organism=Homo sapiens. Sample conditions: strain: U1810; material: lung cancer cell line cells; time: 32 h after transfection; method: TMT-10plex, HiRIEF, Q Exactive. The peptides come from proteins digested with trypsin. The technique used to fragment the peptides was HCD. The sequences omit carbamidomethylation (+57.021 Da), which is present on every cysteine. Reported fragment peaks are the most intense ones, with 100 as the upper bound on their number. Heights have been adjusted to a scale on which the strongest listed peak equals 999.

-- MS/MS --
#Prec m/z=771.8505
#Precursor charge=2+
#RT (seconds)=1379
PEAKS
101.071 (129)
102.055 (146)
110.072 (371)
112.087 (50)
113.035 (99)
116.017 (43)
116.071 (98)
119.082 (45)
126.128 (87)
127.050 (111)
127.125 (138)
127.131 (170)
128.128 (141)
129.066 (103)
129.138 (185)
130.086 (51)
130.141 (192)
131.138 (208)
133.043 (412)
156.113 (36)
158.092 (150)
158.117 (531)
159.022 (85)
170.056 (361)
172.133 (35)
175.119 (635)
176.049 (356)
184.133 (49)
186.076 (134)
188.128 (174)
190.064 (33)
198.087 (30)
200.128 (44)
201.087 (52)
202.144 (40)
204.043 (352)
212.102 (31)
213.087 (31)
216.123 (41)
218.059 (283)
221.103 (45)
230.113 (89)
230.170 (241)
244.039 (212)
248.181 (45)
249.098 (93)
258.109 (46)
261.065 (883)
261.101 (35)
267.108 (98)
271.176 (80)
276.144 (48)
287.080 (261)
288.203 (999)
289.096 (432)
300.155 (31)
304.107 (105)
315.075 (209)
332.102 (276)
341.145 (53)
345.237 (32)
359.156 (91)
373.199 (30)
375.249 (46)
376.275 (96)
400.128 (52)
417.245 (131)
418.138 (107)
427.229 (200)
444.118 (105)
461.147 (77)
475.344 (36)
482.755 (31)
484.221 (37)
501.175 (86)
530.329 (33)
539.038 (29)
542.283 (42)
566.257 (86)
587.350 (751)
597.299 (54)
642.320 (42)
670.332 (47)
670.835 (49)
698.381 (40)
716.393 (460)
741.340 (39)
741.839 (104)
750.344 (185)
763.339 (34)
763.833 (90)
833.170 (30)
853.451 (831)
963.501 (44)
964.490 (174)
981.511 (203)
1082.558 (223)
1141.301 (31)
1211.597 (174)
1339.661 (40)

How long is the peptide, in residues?
Residue count: 13.

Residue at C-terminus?
Arginine (R).

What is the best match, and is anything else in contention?
1) [Carbamyl]-CGAETQHEGLELR (high, 99%)

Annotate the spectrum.
175.119 y(1) +R
288.203 y(2) +L
417.245 y(3) +E
530.329 y(4) +L
587.350 y(5) +G
716.393 y(6) +E
853.451 y(7) +H
427.229 y(7)^2+
981.511 y(8) +Q
1082.558 y(9) +T
1211.597 y(10) +E
1339.661 y(12) +GA
670.332 y(12)^2+
204.043 b(1) +[Carbamyl]-C
261.065 b(2) +G
332.102 b(3) +A
461.147 b(4) +E
158.092 y(1)-NH3
271.176 y(2)-NH3
698.381 y(6)-H2O
963.501 y(8)-H2O
964.490 y(8)-NH3
597.299 y(10)-H2O^2+
176.049 a(1)
304.107 a(3)
763.339 parent-NH3^2+
129.066 internal GA
201.087 internal AE
212.102 internal TQ-H2O
230.113 internal TQ
249.098 internal HE-H2O
258.109 internal GAE
267.108 internal HE
300.155 internal EGL
341.145 internal ETQ-H2O
359.156 internal ETQ
101.071 imm. Q
102.055 imm. E
110.072 imm. H
112.087 imm. R-NH3
133.043 imm. C(cam)
670.835 y(12)^2+ isotope

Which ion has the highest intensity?
m/z 288.203 is labelled y(2), which refers to the last 2 residues (LR), charge 1+.

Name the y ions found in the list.
y1, y2, y3, y4, y5, y6, y7, y8, y9, y10 and y12.

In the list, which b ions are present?
b1, b2, b3 and b4.